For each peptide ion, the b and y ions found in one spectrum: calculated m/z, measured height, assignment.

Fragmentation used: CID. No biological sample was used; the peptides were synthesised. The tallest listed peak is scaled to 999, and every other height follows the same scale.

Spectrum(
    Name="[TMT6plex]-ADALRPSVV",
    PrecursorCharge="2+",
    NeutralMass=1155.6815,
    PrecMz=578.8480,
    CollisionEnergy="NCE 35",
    peakList={217.155: (30, "y2"), 301.207: (80, "b1"), 378.732: (549, "b5²⁺"), 401.239: (130, "y4"), 416.234: (959, "b2"), 427.258: (20, "b6²⁺"), 470.774: (190, "b7²⁺"), 487.271: (170, "b3"), 520.309: (470, "b8²⁺"), 557.341: (120, "y5"), 600.355: (230, "b4"), 670.425: (70, "y6"), 741.462: (999, "y7"), 756.457: (130, "b5"), 856.489: (160, "y8"), 1039.610: (10, "b8")}
)

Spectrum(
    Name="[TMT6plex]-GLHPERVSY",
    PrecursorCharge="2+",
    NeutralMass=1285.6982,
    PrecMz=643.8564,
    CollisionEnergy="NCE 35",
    peakList={269.113: (40, "y2"), 287.192: (190, "b1"), 368.182: (60, "y3"), 375.693: (20, "y6²⁺"), 382.219: (70, "b5²⁺"), 400.276: (420, "b2"), 444.222: (40, "y7²⁺"), 460.269: (529, "b6²⁺"), 509.803: (519, "b7²⁺"), 524.283: (420, "y4"), 537.335: (979, "b3"), 553.319: (779, "b8²⁺"), 634.387: (60, "b4"), 653.325: (50, "y5"), 750.378: (999, "y6"), 763.430: (320, "b5"), 887.437: (470, "y7"), 1000.521: (80, "y8"), 1018.600: (10, "b7")}
)

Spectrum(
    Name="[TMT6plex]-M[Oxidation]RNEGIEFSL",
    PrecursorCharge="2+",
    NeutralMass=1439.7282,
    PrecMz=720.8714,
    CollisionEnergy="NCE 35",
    peakList={538.274: (999, "b7²⁺"), 611.808: (500, "b8²⁺"), 655.324: (999, "b9²⁺"), 665.350: (250, "y6")}
)

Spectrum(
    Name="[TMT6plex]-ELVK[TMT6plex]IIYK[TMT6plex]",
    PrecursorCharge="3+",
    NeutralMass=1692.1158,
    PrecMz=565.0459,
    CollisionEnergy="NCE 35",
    peakList={359.213: (300, "b1"), 376.276: (290, "y1"), 383.257: (10, "y4²⁺"), 464.815: (789, "b4²⁺"), 472.297: (280, "b2"), 521.357: (999, "b5²⁺"), 539.339: (859, "y2"), 571.365: (180, "b3"), 577.899: (859, "b6²⁺"), 611.420: (380, "y6²⁺"), 652.423: (569, "y3"), 659.431: (340, "b7²⁺"), 667.962: (899, "y7²⁺"), 765.507: (280, "y4"), 928.623: (20, "b4"), 1041.707: (40, "b5"), 1122.765: (10, "y5"), 1154.791: (40, "b6"), 1317.855: (10, "b7")}
)

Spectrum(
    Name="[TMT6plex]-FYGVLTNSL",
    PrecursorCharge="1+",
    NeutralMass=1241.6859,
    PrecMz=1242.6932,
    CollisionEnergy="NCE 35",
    peakList={377.239: (90, "b1"), 540.302: (280, "b2"), 597.323: (519, "b3"), 696.392: (969, "b4"), 809.476: (999, "b5"), 866.462: (250, "y8"), 910.524: (589, "b6"), 1024.567: (659, "b7"), 1111.599: (649, "b8")}
)

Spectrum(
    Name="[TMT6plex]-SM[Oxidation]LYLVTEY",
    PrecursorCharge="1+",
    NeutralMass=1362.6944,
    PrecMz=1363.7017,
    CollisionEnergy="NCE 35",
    peakList={464.238: (30, "b2"), 577.322: (80, "b3"), 740.385: (300, "b4"), 853.469: (579, "b5"), 952.538: (999, "b6"), 1053.585: (320, "b7"), 1182.628: (699, "b8")}
)

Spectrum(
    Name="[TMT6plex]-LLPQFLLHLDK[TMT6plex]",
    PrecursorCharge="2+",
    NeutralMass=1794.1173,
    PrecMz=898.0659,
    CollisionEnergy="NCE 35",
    peakList={343.254: (310, "b1"), 376.276: (440, "y1"), 456.338: (529, "b2"), 491.303: (150, "y2"), 553.391: (10, "b3"), 596.376: (10, "b8²⁺"), 604.387: (180, "y3"), 652.918: (10, "b9²⁺"), 670.400: (170, "y9²⁺"), 681.450: (60, "b4"), 710.432: (40, "b10²⁺"), 726.942: (10, "y10²⁺"), 741.446: (360, "y4"), 828.518: (110, "b5"), 854.530: (210, "y5"), 941.602: (180, "b6"), 967.614: (110, "y6"), 1054.686: (240, "b7"), 1114.682: (80, "y7"), 1191.745: (130, "b8"), 1242.741: (20, "y8"), 1304.829: (90, "b9"), 1339.794: (999, "y9"), 1419.856: (420, "b10"), 1452.878: (140, "y10")}
)

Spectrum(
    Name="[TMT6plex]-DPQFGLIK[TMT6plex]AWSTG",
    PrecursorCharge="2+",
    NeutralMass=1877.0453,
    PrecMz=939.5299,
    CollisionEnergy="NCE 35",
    peakList={345.197: (699, "b1"), 442.250: (30, "b2"), 570.308: (160, "b3"), 679.416: (909, "b8²⁺"), 714.934: (999, "b9²⁺"), 717.377: (190, "b4"), 718.909: (50, "y11²⁺"), 767.435: (170, "y12²⁺"), 774.398: (170, "b5"), 807.974: (969, "b10²⁺"), 851.490: (719, "b11²⁺"), 878.493: (450, "y6"), 887.482: (370, "b6"), 902.014: (210, "b12²⁺"), 991.577: (240, "y7"), 1000.567: (290, "b7"), 1104.661: (90, "y8"), 1161.683: (340, "y9"), 1308.751: (220, "y10"), 1357.824: (90, "b8"), 1428.861: (30, "b9"), 1436.810: (20, "y11"), 1533.863: (979, "y12")}
)